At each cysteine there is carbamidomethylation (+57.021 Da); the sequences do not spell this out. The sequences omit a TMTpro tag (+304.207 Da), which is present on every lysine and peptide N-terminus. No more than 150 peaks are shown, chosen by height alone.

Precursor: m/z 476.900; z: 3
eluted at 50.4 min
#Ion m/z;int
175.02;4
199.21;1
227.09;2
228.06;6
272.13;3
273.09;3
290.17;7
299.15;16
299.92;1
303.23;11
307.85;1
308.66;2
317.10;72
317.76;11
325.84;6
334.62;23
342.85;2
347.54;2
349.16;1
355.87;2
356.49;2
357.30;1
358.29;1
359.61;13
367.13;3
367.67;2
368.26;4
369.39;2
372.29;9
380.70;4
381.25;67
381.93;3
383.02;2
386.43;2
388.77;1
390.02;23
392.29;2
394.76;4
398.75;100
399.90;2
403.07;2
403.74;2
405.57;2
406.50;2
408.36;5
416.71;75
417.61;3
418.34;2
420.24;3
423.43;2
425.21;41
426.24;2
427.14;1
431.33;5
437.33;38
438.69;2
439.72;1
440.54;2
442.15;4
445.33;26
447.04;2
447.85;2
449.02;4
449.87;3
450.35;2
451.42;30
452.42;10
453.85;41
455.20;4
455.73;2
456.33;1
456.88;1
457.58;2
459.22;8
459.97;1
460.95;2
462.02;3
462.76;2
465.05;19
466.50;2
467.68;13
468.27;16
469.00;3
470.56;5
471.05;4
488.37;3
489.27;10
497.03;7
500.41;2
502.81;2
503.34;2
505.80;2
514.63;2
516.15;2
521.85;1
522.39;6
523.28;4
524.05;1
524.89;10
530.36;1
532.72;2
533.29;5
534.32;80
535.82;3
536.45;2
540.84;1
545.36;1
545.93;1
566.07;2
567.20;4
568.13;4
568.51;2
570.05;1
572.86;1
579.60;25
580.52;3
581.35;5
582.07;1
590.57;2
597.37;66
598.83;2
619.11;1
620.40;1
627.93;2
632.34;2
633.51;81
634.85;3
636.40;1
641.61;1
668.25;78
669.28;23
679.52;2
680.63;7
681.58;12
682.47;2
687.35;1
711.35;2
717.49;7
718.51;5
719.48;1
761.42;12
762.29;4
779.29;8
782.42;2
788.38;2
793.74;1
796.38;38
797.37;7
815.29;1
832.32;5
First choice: DGGVQACFDR
Confidence: high, 99%
Other contenders: none found
Modified residues: only the fixed ones
Monoisotopic mass: 1427.6788 Da
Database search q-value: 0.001
What each peak is:
290.17	y2
299.15	y4^2+
334.62	y5^2+
372.29	b5-H2O^2+
381.25	b5^2+
398.75	y6^2+
416.71	b6^2+
437.33	y3
534.32	b3
597.37	y4
633.51	b4
668.25	y5
669.28	y5 isotope
761.42	b5
762.29	b5 isotope
796.38	y6
797.37	y6 isotope

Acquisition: Organism(s): Mus musculus. Experimental condition: material: retina; mixed conditions: nine mouse strains at 4, 12 and 18 months, both sexes, plus pooled carrier channel. Digest: trypsin. Instrument = Orbitrap Eclipse; fragmentation = CID. Low-resolution MS/MS; allow 0.5 m/z on fragment masses.